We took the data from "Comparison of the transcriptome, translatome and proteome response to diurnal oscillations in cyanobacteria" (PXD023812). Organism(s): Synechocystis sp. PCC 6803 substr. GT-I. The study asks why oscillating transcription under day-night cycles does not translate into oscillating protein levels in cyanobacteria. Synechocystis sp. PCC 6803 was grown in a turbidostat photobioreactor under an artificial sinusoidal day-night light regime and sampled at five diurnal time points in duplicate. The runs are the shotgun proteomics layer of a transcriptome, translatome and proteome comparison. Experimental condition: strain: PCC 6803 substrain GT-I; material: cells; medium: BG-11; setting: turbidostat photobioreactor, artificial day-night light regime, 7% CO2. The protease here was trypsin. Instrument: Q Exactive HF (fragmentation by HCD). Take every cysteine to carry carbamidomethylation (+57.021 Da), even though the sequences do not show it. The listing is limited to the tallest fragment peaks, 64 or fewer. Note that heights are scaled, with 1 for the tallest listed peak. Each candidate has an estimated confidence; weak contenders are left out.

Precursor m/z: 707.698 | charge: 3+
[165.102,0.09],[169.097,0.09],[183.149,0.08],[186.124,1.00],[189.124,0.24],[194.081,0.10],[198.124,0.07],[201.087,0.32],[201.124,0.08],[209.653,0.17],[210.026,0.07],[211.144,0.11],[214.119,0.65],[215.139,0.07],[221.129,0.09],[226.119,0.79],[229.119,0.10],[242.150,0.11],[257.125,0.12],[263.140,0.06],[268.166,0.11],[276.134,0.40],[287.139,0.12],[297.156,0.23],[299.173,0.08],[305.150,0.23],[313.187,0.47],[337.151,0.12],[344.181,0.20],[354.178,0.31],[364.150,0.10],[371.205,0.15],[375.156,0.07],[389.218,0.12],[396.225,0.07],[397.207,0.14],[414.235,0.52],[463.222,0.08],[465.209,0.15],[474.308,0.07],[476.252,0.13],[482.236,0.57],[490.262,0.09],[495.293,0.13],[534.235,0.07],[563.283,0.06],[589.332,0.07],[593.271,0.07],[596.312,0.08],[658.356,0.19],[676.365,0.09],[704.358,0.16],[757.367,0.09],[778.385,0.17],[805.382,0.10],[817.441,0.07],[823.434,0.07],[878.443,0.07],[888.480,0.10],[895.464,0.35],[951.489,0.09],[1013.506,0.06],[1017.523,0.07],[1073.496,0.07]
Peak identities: 186.124 -> a(2); 189.124 -> y(2); 214.119 -> b(2); 297.156 -> int. PQA; 299.173 -> y(3)-H2O; 313.187 -> b(3); 354.178 -> int. QPQ; 389.218 -> int. LFQ; 396.225 -> y(4)-H2O; 397.207 -> y(4)-NH3; 414.235 -> y(4); 476.252 -> b(4); 482.236 -> int. QPQQ; 563.283 -> b(5); 658.356 -> b(6)-H2O; 676.365 -> b(6); 823.434 -> b(7); 878.443 -> y(8)-NH3; 895.464 -> y(8); 951.489 -> b(8)
ID: NVVYSLFQFQPQQQPQAV
Certainty: 99%
Molecular formula: C98H145N25O28 | Explained intensity: 49% | Bonds covered: 10 of 17 | Protein match: Protein translocase subunit SecA (secA, Q55709) | Protein positions: 915-932 | Stretches of unproven order: N1-V2, F9-Q10, P11-Q14, P15-Q16, A17-V18